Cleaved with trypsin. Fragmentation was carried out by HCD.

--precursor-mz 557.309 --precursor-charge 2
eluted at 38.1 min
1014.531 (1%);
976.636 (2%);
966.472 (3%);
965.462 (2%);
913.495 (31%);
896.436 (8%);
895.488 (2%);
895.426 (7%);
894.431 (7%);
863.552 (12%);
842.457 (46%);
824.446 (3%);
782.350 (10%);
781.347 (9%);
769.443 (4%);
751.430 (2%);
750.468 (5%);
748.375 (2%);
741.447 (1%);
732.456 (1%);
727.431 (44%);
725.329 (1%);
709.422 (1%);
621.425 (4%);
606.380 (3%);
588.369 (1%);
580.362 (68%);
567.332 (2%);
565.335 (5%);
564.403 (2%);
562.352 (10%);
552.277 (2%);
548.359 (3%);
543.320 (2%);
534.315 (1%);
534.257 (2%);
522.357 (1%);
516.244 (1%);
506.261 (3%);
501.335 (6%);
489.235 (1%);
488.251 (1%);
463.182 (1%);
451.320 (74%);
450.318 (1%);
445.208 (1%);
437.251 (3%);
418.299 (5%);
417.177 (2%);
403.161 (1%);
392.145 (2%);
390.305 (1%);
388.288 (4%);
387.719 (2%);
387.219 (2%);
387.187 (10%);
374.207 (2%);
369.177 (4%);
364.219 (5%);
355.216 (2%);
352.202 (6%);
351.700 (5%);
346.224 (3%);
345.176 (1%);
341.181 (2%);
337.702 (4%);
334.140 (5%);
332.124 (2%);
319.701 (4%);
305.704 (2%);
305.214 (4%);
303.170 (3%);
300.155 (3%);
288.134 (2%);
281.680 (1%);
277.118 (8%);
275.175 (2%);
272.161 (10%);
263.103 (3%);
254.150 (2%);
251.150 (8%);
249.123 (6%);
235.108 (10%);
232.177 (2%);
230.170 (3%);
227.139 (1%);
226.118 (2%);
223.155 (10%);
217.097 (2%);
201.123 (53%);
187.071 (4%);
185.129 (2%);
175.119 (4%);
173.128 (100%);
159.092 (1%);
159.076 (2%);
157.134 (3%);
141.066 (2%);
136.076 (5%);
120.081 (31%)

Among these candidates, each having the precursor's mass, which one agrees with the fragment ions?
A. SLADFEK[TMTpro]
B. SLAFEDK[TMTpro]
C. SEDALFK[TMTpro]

Answer: A, SLADFEK[TMTpro]. b and y ions with a match: 9 for A, 5 for B and 1 for C.

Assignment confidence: 95%
Annotation:
imm(F): 120.081
internal-LA-CO: 157.134
internal-AD-CO: 159.076
a2: 173.128
internal-LA: 185.129
internal-AD: 187.071
b2: 201.123
internal-DF-CO: 235.108
internal-FE-CO: 249.123
b3-H2O: 254.150
internal-DF: 263.103
b3: 272.161
internal-FE: 277.118
internal-LAD: 300.155
tag ion: 305.214
internal-ADF: 334.140
b4-H2O: 369.177
b4: 387.187
internal-DFE: 392.145
y1: 451.320
internal-ADFE: 463.182
a5: 506.261
b5-H2O: 516.244
b5: 534.257
y2-H2O: 562.352
y2: 580.362
y3-H2O: 709.422
y3: 727.431
y4-H2O: 824.446
y4: 842.457
y5-H2O: 895.488
y5: 913.495